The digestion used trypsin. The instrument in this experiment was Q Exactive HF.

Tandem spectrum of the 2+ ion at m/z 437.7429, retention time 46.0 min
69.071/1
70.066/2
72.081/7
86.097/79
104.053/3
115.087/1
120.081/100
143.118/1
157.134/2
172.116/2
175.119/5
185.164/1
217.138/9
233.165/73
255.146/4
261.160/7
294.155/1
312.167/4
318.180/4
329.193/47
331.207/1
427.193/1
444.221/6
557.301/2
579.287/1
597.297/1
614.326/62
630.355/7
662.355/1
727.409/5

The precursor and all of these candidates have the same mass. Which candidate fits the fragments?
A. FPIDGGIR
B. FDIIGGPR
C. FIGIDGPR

Answer: C

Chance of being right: 0.99
Peak identities: 70.066 is imm(P), 86.097 is imm(L/I), 120.081 is imm(F), 175.119 is y1, 233.165 is a2, 255.146 is y2-NH3, 261.160 is b2, 312.167 is y3-NH3, 318.180 is b3, 329.193 is y3, 427.193 is y4-NH3, 444.221 is y4, 557.301 is y5, 597.297 is y6-NH3, 614.326 is y6, 727.409 is y7